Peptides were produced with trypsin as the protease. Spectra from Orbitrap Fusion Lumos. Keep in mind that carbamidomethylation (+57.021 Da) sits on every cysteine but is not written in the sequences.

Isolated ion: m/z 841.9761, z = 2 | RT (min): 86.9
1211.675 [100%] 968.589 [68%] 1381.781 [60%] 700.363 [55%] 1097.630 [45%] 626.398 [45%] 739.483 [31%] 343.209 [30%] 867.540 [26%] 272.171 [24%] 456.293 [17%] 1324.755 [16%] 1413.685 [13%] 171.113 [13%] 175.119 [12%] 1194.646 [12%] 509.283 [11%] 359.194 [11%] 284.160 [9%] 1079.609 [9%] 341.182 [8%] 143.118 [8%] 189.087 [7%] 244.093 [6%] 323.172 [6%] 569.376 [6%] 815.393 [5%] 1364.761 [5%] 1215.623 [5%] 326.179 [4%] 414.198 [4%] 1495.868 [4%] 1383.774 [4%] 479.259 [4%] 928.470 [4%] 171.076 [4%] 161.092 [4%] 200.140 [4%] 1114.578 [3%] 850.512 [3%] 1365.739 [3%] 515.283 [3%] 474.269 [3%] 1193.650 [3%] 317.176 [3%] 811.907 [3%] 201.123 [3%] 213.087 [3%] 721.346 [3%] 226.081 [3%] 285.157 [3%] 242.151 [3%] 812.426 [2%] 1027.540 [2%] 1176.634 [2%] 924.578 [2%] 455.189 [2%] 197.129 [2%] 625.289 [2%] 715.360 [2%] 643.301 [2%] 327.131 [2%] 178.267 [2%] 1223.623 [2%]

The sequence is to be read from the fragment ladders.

A precursor at m/z 841.9761 with charge 2+ means a neutral mass of 1681.938 Da.

y series, reading in from the C-terminus, initial value water plus a proton (19.018):
y1 175.119: +156.101 = R
y2 272.171: +97.052 = P
y3 343.209: +71.038 = A
y4 456.293: +113.084 = L/I
y5 569.376: +113.083 = L/I
y6 626.398: +57.022 = G
y7 739.483: +113.085 = L/I
y8 867.540: +128.057 = Q
y9 968.589: +101.049 = T
y10 1097.630: +129.041 = E
y11 1211.675: +114.045 = N
y12 1324.755: +113.080 = L/I
y13 1381.781: +57.026 = G
Subtract the last y ion from the whole peptide (MH+): 301.16 = a gap that this step does not resolve

Series: b; read from: N-terminus; start: a proton (1.007):
b2 189.087: +188.080 = a gap consistent with G + M, or S + T
b4 359.194: +170.107 = a gap consistent with A + V, or G + L/I
b(n) 715.360: +356.166 = a gap that this step does not resolve
b(n) 1114.578: +399.218 = a gap that this step does not resolve

The complement of y 1381.781 lies 113.08 from b 189.087: L/I

Reading, N- to C-terminus: {188.080}LGLNETQLGLLAPR (unresolved stretches are given as masses). L is written for L/I.

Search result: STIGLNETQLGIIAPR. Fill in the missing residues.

ST weighs 188.080, for the gap of 188.080.
Total: 1681.936 Da calculated, 1681.938 Da from the precursor.

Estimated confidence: 0.99
Assignments:
* 143.118 = IG-CO internal
* 161.092 = a2
* 171.076 = b2-H2O
* 171.113 = IG internal
* 175.119 = y1
* 189.087 = b2
* 226.081 = NE-H2O internal
* 242.151 = QL internal
* 244.093 = NE internal
* 272.171 = y2
* 284.160 = b3-H2O
* 285.157 = GLN internal
* 326.179 = y3-NH3
* 341.182 = b4-H2O
* 343.209 = y3
* 359.194 = b4
* 414.198 = GLNE internal
* 456.293 = y4
* 569.376 = y5
* 626.398 = y6
* 715.360 = b7
* 739.483 = y7
* 850.512 = y8-NH3
* 867.540 = y8
* 968.589 = y9
* 1097.630 = y10
* 1114.578 = b11
* 1194.646 = y11-NH3
* 1211.675 = y11
* 1324.755 = y12
* 1364.761 = y13-NH3
* 1381.781 = y13